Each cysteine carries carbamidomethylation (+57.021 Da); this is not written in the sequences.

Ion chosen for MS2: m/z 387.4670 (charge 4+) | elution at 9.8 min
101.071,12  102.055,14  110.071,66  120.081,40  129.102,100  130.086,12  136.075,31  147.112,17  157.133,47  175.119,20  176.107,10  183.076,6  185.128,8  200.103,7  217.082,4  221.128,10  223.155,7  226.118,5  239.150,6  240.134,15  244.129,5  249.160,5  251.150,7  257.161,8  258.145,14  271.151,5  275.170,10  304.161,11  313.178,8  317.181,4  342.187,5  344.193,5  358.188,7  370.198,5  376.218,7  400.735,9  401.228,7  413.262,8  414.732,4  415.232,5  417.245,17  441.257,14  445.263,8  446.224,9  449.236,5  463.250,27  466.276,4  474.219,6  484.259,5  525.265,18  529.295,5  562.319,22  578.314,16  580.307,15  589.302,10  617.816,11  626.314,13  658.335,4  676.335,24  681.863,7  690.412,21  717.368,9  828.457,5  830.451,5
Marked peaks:
ion	m/z
immonium Q	101.071
immonium E	102.055
y1-H2O	129.102
y1-NH3	130.086
y1	147.112
a2	157.133
b2	185.128
y2-H2O	257.161
y2-NH3	258.145
y2	275.170
y3	376.218
y7-H2O++	400.735
y7-NH3++	401.228
y8++	445.263
y4-NH3	446.224
y4	463.250
KDTE internal	474.219
b9-H2O++	484.259
b5	529.295
y5	562.319
y11++	617.816
b6	658.335
y12++	681.863
y6	690.412
Best candidate: AIKDTEAQKVSTQK
How sure: 0.99
Other contenders: none close
PTMs: none | Molecular formula: C65H115N19O24 | Calculated mass: 1545.8362 Da | Error: +1.7 ppm | Intensity explained: 46% | Backbone bonds with an ion: 10 of 13 | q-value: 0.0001 | From protein: Titin (TTN, Q8WZ42) | Species: Homo sapiens | Precursor neutral mass: 1545.839 Da | Order not fixed by the main ion series: A1-I2, D4-T5, A7-Q8

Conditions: The origin of the sample is Homo sapiens. The sample: material: right atrium biopsy; clinical group: mitral valve regurgitation; fraction: 2. For digestion, trypsin was used. Tandem mass spectra were obtained on Q Exactive by means of HCD fragmentation.